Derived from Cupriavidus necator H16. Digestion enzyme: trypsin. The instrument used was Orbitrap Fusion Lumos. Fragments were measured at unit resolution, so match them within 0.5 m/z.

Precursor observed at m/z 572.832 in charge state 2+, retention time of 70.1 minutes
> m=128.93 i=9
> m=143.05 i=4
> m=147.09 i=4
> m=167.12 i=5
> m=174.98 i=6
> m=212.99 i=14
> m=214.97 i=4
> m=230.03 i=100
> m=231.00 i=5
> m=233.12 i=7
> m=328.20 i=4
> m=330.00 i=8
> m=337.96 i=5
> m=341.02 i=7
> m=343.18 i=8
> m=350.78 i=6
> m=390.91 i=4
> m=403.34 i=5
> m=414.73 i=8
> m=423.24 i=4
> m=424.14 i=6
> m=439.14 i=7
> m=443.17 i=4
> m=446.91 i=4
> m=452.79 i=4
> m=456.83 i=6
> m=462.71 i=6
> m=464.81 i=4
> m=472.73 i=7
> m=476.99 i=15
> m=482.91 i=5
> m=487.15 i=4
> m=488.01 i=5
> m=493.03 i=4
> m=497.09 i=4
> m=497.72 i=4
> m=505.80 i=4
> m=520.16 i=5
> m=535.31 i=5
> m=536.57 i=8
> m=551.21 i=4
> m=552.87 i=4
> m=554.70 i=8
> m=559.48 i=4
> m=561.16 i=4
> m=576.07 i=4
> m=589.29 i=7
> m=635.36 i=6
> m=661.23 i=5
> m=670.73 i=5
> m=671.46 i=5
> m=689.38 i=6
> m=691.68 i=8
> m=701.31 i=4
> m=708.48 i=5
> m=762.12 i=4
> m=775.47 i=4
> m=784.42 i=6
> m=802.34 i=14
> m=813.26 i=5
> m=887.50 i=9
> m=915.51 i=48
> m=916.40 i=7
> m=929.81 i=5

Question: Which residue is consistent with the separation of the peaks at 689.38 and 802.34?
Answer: It works out to 112.96, which fits leucine or isoleucine (L/I) (residue mass 113.08).

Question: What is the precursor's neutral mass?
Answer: 1143.649 Da. Working: subtract the proton mass 1.00728 from the m/z, then multiply by 2.

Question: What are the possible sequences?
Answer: KTTGSTILLPN
Probability: 0.99

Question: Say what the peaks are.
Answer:
ion	m/z
y2	230.03
y3	343.18
y9	915.51
b7	689.38
b8	802.34
b8-H2O	784.42
a9	887.50
b2-NH3 or y2-NH3	212.99
y9 iso1	916.40

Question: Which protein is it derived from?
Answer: Quinone oxidoreductase (H16_A0933, Q0KD42), residues 315 to 325.